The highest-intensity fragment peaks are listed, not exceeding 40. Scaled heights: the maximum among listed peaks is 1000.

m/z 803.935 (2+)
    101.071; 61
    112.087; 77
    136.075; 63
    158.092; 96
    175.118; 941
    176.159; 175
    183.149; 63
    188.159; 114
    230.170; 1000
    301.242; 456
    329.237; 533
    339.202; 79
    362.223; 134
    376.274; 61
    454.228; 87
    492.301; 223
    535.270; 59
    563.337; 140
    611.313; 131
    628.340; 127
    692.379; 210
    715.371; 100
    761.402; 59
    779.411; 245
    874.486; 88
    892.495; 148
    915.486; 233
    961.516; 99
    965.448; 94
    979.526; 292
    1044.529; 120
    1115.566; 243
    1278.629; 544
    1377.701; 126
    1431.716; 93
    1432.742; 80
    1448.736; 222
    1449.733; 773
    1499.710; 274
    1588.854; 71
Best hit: [TMT6plex]-VYAESLSPLQDR
Estimated confidence: 0.99
Share of listed intensity explained: 74%
Precursor neutral mass: 1605.855 Da
Annotation:
230.170 cleaved tag
175.118 y1
1278.629 y11
329.237 b1
301.242 a1
979.526 b7
779.411 b5
1115.566 y10
915.486 y8
492.301 b2
692.379 b4
892.495 b6
563.337 b3
611.313 y5-NH3
628.340 y5
1044.529 y9
715.371 y6
961.516 b7-H2O
158.092 y1-NH3
874.486 b6-H2O
454.228 PLQD internal
1432.742 b11
339.202 PLQ internal
112.087 immonium R-NH3
136.075 immonium Y
101.071 immonium Q
761.402 b5-H2O

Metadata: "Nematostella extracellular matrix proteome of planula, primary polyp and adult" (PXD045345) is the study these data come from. Species of origin: Nematostella vectensis. Experimental condition: material: decellularized mesoglea (extracellular matrix). Cleaved with trypsin. Instrument used: Q Exactive.